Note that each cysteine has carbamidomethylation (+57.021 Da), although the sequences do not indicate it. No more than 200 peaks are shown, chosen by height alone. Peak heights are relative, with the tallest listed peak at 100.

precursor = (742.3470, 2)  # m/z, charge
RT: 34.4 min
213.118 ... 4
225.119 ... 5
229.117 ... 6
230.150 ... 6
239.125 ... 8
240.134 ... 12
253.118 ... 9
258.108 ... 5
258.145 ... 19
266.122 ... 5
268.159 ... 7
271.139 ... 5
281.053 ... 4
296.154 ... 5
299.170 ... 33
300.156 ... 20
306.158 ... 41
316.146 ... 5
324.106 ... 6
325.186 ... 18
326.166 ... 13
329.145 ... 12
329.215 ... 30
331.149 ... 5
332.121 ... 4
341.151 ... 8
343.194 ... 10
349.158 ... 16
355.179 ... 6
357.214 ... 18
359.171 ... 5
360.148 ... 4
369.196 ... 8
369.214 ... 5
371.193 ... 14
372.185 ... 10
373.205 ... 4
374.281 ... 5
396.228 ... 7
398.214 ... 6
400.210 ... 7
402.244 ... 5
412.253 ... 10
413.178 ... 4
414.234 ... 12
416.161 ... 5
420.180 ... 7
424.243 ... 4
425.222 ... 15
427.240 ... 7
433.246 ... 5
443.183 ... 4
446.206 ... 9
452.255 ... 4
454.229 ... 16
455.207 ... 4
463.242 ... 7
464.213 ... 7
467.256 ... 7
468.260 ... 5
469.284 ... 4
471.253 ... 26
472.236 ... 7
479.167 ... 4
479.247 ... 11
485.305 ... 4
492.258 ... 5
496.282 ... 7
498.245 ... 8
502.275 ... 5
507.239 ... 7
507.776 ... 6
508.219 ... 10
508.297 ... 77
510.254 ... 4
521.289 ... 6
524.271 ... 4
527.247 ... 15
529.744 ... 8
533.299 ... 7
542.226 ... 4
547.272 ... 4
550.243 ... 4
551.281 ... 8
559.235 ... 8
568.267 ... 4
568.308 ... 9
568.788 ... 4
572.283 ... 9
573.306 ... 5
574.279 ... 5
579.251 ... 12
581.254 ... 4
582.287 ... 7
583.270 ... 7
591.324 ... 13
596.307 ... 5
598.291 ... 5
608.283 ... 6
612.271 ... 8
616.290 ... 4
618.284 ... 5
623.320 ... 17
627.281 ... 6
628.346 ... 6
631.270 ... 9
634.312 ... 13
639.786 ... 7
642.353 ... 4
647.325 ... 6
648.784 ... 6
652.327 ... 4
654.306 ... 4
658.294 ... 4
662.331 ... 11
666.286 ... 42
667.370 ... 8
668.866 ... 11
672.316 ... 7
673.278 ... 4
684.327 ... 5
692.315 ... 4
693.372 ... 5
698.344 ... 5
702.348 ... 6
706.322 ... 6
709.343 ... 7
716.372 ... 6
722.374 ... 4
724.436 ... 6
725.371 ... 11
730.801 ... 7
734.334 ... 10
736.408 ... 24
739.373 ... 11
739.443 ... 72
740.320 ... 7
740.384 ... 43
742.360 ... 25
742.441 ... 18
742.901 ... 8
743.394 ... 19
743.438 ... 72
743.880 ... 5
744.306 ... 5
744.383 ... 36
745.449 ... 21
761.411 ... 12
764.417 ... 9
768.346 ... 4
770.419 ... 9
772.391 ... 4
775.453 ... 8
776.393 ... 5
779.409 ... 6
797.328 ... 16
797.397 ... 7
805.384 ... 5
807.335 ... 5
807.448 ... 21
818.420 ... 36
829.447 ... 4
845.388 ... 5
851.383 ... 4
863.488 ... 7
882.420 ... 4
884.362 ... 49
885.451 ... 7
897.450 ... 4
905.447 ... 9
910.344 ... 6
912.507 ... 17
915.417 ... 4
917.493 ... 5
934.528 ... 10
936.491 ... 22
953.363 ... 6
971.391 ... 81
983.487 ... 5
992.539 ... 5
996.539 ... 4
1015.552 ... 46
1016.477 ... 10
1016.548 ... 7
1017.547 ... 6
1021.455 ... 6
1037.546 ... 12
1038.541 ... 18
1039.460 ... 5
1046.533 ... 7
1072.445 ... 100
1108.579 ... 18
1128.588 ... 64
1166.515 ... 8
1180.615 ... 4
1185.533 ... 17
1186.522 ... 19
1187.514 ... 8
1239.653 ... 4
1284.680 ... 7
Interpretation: AVQLTSSMSASDMR
Estimated confidence: confident, 99%
Lower-ranked matches: -
Chemical formula: C58H102N18O23S2
Monoisotopic mass: 1482.6807 Da
Error: -0.8 ppm
Share of listed intensity explained: 21%
Cleavages seen: 9 of 13
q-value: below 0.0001
Measured neutral mass: 1482.679 Da
Stretches of unproven order: A1-Q3, S11-D12, M13-R14
Fragment annotation:
- 299.17: b3
- 306.16: y2
- 412.25: b4
- 496.28: b5-NH3
- 508.22: y4
- 579.25: y5
- 648.78: y12-NH3++
- 666.29: y6
- 797.33: y7
- 818.42: b8
- 884.36: y8
- 905.45: b9
- 953.36: y9-H2O
- 971.39: y9
- 1072.45: y10
- 1185.53: y11
Probably mixed in: VTGVNPVGVEEASVK [z=2] - b3 258.15, b4 357.21, b5 471.25, b6 568.31, y6 662.33, y9 917.49, y11 1128.59, y13 1284.68

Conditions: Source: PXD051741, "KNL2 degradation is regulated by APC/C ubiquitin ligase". Organism of origin: Arabidopsis thaliana. Conditions of this sample: extract: IgG bead affinity purification, in-gel tryptic digest. The protease used was trypsin. The data come from maXis.